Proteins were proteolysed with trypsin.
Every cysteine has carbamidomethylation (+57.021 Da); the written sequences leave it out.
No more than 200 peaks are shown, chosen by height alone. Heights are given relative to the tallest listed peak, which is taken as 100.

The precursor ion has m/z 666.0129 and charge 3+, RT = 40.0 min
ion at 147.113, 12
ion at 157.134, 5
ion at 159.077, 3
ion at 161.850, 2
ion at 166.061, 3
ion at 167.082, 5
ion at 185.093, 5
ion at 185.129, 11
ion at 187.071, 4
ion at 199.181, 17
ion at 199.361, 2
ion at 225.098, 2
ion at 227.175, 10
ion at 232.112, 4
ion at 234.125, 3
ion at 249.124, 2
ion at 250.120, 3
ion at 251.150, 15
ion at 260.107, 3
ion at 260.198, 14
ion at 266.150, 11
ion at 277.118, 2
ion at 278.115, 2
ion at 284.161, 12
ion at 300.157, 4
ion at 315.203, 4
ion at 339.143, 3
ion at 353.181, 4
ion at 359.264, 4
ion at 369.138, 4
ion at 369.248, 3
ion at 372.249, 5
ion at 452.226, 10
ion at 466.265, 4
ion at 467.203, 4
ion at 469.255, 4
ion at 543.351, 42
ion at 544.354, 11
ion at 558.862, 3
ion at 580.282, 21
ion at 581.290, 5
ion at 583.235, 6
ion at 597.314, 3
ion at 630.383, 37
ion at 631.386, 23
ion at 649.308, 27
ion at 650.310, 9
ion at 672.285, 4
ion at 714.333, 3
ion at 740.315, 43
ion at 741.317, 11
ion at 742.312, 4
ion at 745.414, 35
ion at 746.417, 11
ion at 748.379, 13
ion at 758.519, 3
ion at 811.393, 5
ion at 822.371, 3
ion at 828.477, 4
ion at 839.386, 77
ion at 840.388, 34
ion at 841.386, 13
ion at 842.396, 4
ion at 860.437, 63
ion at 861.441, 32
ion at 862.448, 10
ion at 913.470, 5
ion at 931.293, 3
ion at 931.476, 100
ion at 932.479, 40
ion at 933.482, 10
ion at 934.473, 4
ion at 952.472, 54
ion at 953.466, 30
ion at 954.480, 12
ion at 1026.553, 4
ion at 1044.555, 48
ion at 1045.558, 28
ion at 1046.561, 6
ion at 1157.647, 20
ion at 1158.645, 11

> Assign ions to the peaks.
147.113 (y1 +K), 260.198 (y2 +L), 359.264 (y3 +V), 543.351 (y5 +PS), 630.383 (y6 +S), 745.414 (y7 +D), 860.437 (y8 +D), 931.476 (y9 +A), 1044.555 (y10 +L), 1157.647 (y11 +L), 251.150 (b2 +IH), 452.226 (b4 +SN), 580.282 (b5 +Q), 740.315 (b6 +C), 839.386 (b7 +V), 952.472 (b8 +L), 913.470 (y9-H2O), 1026.553 (y10-H2O), 811.393 (a7), 157.134 (LA-CO internal), 159.077 (AD-CO internal), 167.082 (SP-H2O internal), 185.093 (SP internal), 185.129 (LA internal), 187.071 (AD internal), 199.181 (LL-CO internal), 225.098 (HS internal), 227.175 (LL internal), 232.112 (CV-CO internal), 260.107 (CV internal), 266.150 (PSV-H2O internal), 284.161 (PSV internal), 300.157 (LAD internal), 339.143 (HSN internal), 467.203 (HSNQ internal), 544.354 (y5 isotope), 581.290 (b5 isotope), 631.386 (y6 isotope), 741.317 (b6 isotope), 746.417 (y7 isotope), 840.388 (b7 isotope), 841.386 (b7 2nd isotope), 842.396 (b7 3rd isotope), 861.441 (y8 isotope), 862.448 (y8 2nd isotope), 932.479 (y9 isotope), 933.482 (y9 2nd isotope), 1045.558 (y10 isotope), 1046.561 (y10 2nd isotope), 1158.645 (y11 isotope)

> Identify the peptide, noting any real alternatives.
IHSNQCVLLADDSPSVLK - 99%

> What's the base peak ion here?
The ion observed at m/z 931.476 is y9. It represents the last 9 residues (ADDSPSVLK), charge 1+.

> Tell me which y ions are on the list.
y1, y2, y3, y5, y6, y7, y8, y9, y10 and y11.

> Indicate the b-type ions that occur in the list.
b2, b4, b5, b6, b7 and b8.